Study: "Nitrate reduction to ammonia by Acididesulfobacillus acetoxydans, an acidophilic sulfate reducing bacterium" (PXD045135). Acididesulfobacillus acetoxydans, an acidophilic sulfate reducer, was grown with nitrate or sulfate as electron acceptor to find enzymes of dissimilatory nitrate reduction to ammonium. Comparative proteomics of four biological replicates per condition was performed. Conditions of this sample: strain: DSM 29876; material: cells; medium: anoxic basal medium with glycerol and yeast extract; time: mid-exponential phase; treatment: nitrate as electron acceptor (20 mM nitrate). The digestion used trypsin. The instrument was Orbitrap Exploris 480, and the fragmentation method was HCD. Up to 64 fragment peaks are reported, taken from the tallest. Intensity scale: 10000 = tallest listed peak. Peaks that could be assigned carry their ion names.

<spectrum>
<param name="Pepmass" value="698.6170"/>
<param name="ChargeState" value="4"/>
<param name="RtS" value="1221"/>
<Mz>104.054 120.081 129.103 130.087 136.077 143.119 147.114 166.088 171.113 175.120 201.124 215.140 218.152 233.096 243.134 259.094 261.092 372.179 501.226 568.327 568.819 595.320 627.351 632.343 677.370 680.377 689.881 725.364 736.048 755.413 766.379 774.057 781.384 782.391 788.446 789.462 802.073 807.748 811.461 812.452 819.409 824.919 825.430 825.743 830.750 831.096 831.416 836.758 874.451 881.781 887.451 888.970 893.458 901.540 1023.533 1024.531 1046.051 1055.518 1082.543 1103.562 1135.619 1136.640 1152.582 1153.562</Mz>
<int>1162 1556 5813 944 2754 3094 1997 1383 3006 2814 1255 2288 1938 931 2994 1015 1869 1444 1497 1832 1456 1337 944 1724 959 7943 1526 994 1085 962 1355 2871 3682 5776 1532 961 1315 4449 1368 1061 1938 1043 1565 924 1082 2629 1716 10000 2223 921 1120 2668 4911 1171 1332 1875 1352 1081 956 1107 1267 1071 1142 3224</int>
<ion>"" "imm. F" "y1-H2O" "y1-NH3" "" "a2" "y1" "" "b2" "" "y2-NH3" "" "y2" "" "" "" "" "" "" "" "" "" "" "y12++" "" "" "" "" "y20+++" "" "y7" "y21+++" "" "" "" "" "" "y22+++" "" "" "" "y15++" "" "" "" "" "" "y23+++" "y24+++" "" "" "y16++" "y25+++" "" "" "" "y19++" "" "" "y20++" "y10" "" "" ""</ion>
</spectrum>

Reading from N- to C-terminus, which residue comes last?
K = lysine.

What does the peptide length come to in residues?
26 residues long.

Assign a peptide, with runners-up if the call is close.
LGLSTNDSQVKQQEAGLKQNFGTEAK - 99%